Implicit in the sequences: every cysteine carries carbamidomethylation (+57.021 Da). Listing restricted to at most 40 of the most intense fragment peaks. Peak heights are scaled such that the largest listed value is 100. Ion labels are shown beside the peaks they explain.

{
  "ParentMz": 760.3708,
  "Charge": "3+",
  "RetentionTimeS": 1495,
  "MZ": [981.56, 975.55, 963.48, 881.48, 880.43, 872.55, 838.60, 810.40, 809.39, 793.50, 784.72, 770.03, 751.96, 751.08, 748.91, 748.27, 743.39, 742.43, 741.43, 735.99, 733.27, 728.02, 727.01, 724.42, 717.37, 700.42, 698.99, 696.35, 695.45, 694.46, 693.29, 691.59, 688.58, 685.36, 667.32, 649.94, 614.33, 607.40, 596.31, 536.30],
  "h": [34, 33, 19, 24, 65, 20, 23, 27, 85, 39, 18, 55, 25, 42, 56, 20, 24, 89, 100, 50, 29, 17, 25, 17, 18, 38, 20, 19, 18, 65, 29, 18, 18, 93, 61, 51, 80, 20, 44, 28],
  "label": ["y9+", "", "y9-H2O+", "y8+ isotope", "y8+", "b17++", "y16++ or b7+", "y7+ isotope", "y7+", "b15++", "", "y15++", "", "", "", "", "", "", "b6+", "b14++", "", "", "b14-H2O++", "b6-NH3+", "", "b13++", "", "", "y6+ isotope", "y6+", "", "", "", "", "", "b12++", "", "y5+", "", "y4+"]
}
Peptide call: LAKQYHPDSGSNTADSATFIR (highly likely, 90%)
Modifications: none
Molecular formula: C98H151N29O34
Theoretical neutral mass: 2278.0978 Da
Matched intensity: 52%
Backbone bonds with an ion: 7 of 20
Neutral mass: 2278.091 Da

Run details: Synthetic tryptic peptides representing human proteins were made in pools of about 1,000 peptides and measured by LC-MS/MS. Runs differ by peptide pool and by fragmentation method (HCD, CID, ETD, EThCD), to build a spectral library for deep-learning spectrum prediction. The sample: run type: standard; material: synthetic tryptic peptide pool. MS instrument: Orbitrap Fusion ETD | fragmentation: CID. Fragment masses are of low resolution, good to about 0.5 m/z. Origin: chemical peptide synthesis.